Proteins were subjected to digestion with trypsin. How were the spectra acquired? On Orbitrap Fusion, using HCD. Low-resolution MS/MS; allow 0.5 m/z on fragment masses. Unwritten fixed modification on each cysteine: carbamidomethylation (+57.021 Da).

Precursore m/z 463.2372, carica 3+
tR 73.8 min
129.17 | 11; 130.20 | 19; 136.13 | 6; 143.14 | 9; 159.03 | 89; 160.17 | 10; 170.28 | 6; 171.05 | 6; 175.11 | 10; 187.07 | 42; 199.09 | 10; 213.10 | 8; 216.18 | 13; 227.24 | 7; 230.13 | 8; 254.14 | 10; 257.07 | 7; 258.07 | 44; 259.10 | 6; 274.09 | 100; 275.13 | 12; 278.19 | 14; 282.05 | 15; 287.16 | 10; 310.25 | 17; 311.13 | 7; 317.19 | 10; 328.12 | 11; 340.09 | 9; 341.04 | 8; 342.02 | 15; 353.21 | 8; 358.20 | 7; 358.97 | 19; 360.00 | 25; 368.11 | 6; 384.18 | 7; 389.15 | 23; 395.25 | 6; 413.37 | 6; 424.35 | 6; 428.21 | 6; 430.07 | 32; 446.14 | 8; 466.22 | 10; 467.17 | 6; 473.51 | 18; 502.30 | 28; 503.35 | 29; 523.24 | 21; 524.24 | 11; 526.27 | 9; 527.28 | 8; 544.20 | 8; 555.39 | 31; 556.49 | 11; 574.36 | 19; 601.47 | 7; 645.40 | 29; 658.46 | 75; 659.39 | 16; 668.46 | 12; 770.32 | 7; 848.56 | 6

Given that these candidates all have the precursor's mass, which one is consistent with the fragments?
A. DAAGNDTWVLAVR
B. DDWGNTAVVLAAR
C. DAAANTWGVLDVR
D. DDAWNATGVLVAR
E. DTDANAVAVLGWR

Choose C, DAAANTWGVLDVR. Number of matched b and y ions: 8 for A, 4 for B, 10 for C, 4 for D and 1 for E.

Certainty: high, 99%
Ions assigned: y1+ (175.11), y2+ (274.09), y3+ (389.15), y4+ (502.30), y6+ (658.46), y8++ (473.51), b2+ (187.07), b3+ (258.07), b6+ (544.20), y2-NH3+ (257.07), b8-NH3+ (770.32), a3+ (230.13), imm W (159.03), y6+ iso1 (659.39)